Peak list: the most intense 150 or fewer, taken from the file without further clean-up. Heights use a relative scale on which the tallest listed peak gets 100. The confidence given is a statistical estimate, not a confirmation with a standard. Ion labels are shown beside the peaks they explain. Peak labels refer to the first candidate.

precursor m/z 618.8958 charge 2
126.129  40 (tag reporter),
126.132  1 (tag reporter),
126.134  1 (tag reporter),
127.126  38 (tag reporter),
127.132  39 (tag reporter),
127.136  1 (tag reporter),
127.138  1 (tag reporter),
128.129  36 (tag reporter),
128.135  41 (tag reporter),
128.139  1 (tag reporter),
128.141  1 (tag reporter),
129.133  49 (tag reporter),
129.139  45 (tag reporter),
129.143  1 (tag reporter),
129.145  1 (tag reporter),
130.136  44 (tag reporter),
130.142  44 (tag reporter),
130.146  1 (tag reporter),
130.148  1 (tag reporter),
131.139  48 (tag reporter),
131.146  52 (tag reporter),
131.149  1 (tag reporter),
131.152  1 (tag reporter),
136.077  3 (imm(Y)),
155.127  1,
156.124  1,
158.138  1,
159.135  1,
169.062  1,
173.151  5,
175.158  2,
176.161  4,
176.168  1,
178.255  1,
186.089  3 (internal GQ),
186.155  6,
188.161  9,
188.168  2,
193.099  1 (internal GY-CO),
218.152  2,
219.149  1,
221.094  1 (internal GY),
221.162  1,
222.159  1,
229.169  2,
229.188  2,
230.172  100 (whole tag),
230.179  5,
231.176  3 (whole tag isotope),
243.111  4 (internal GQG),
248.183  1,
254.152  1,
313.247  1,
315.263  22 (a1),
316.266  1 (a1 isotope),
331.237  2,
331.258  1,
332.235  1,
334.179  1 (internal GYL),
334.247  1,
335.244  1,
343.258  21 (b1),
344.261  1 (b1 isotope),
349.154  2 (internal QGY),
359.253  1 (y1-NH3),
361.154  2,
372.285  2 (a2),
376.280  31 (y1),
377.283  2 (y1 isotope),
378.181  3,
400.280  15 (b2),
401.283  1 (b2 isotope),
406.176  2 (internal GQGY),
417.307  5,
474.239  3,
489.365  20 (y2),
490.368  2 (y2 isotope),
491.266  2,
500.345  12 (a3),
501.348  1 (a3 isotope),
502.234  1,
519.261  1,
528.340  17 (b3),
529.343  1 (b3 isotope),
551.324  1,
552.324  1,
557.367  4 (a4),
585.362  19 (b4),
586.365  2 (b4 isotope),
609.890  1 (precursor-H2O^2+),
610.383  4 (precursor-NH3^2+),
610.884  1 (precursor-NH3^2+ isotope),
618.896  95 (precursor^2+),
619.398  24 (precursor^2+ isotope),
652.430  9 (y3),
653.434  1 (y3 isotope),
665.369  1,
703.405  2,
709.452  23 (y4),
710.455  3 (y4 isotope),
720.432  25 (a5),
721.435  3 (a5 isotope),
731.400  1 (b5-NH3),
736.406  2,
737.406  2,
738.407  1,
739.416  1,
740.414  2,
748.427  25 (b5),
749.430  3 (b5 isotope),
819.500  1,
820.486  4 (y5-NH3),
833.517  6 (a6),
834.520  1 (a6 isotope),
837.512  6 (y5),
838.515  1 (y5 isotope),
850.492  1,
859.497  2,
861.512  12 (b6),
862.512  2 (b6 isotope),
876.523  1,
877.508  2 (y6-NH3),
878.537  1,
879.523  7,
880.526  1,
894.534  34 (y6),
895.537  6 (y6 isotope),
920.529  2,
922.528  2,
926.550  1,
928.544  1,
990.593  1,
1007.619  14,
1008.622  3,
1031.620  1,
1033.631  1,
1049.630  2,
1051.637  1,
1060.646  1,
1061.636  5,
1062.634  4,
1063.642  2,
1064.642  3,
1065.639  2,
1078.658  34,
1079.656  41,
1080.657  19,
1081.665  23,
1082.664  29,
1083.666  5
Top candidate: [TMT6plex]-LGQGYLK[TMT6plex] (prob. 99%)
Formula: C52[13C]8H99N11[15N]2O14
Theoretical neutral mass: 1235.7644 Da
Mass error: +10.3 ppm
Bonds covered: 6 of 6
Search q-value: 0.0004
Protein match: Peptidase M42 family protein (Dhaf_2767, B8FX72)
Residues: 157-163
Organism: Desulfitobacterium hafniense
Precursor neutral mass: 1235.777 Da
Order not fixed by the main ion series: none

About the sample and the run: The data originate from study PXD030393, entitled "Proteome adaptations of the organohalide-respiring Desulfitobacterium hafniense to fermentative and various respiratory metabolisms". Sampled organism(s): Desulfitobacterium hafniense DCB-2. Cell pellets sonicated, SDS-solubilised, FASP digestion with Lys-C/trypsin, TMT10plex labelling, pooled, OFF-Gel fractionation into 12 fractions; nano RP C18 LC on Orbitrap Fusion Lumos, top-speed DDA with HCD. The sample: strain: DCB-2; material: cells; extract: OFF-Gel peptide fraction; fraction: 12. Proteins were proteolysed with trypsin. MS instrument: Orbitrap Fusion Lumos | fragmentation: HCD.